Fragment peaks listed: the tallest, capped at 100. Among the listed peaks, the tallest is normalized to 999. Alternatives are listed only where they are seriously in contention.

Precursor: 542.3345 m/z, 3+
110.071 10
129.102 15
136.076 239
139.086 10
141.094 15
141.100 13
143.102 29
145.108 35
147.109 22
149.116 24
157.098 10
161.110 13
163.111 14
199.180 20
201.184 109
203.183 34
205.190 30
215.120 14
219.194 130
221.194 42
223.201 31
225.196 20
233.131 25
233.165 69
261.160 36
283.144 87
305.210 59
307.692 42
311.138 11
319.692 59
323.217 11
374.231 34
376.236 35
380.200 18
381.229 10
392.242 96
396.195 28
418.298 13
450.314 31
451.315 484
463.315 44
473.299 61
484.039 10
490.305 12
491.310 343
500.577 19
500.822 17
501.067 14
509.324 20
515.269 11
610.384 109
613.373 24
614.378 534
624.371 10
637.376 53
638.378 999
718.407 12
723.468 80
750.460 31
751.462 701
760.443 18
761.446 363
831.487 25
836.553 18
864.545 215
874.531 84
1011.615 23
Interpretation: [iTRAQ8plex]-SVFIIFYK[iTRAQ8plex]
Estimated confidence: 99%
Lower-ranked matches: none
PTMs: an iTRAQ 8-plex tag on the N-terminus and an iTRAQ 8-plex tag on K8; Calculated monoisotopic mass: 1623.9850 Da; Mass error: -2.0 ppm; Intensity explained: 80%; Bond coverage: 7 of 7; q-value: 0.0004; Protein match: V-type proton ATPase subunit a (PHATRDRAFT_28794, B7G3I2); Location: 219-226; Observed mass: 1623.982 Da; Order not fixed by the main ion series: none
Annotation:
* 451.315 = y1+
* 614.378 = y2+
* 307.692 = y2++
* 761.446 = y3+
* 381.229 = y3++
* 874.531 = y4+
* 392.242 = b1+
* 491.310 = b2+
* 638.378 = b3+
* 751.462 = b4+
* 864.545 = b5+
* 1011.615 = b6+
* 473.299 = b2-H2O+
* 463.315 = a2+
* 610.384 = a3+
* 723.468 = a4+
* 836.553 = a5+
* 233.165 = int. FI-CO
* 261.160 = int. FI
* 283.144 = int. FY-CO
* 311.138 = int. FY
* 136.076 = Y immonium
* 305.210 = tag ion

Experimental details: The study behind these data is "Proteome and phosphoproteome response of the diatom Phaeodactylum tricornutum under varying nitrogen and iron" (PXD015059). The sample was obtained from Phaeodactylum tricornutum. Sample conditions: material: cells. Digestion of the proteins employed trypsin. Spectra from LTQ Orbitrap Velos.